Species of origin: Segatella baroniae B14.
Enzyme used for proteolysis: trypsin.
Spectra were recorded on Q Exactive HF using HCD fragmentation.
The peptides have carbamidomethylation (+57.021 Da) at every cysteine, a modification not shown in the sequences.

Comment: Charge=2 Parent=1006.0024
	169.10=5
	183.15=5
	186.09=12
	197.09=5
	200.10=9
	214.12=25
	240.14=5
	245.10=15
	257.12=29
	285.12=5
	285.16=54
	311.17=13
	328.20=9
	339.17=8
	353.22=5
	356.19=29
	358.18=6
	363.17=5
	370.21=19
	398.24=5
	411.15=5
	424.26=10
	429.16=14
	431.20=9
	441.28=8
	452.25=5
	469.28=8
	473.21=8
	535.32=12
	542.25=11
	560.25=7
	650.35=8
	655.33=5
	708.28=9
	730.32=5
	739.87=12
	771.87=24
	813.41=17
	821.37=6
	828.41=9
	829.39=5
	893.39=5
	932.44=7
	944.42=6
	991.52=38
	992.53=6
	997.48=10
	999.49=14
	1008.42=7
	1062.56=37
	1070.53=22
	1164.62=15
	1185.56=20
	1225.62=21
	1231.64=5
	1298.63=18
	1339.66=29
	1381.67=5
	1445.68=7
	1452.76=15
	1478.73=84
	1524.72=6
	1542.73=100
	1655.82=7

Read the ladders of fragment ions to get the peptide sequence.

The 2+ precursor at m/z 1006.0024 corresponds to a neutral mass of 2009.990 Da.

y series (read from the C-terminus; start 19.018, water plus a proton):
y? 535.32: +516.30 = residues not identified by this step
y? 650.35: +115.03 = D
y? 813.41: +163.06 = Y
y? 999.49: +186.08 = W
y? 1070.53: +71.04 = A
y? 1185.56: +115.03 = D
y? 1298.63: +113.07 = L/I
y? 1445.68: +147.05 = M(+15.99)
y? 1542.73: +97.05 = P
y? 1655.82: +113.09 = L/I
From the final y ion to the full peptide (MH+): 355.18 = residues not identified by this step

b series (read from the N-terminus; start 1.007, a proton):
b2 214.12: +213.11 = a gap, perhaps G + R, or N + V
b3 285.16: +71.04 = A
b4 356.19: +71.03 = A
b5 469.28: +113.09 = L/I

Reading, N- to C-terminus: [213.11 Da]AALPM[Oxidation]LDAWYD[516.30 Da] (unresolved stretches are given as masses). I and L are not distinguished.

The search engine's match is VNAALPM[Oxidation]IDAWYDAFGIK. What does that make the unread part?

- VN: calculated 213.111, observed 213.11
- AFGIK: calculated 516.306, observed 516.30
Calculated mass 2009.992 Da; observed 2009.990 Da.

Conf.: very high, 99%
Interpreted peaks:
* 186.09 = int(NA)
* 197.09 = b2-NH3+
* 214.12 = b2+
* 245.10 = int(PM[Oxidation])
* 257.12 = int(NAA)
* 285.16 = b3+
* 328.20 = a4+
* 339.17 = b4-NH3+
* 353.22 = int(AALP)
* 356.19 = b4+
* 358.18 = int(LPM[Oxidation])
* 370.21 = int(NAAL)
* 441.28 = a5+
* 452.25 = b5-NH3+
* 469.28 = b5+
* 473.21 = int(PM[Oxidation]ID)
* 535.32 = y5+
* 650.35 = y6+
* 730.32 = int(PM[Oxidation]IDAW)
* 739.87 = y13-CH4SO++
* 771.87 = y13++
* 813.41 = y7+
* 828.41 = y14++
* 999.49 = y8+
* 1070.53 = y9+
* 1185.56 = y10+
* 1298.63 = y11+
* 1445.68 = y12+
* 1478.73 = y13-CH4SO+
* 1524.72 = y13-H2O+
* 1542.73 = y13+
* 1655.82 = y14+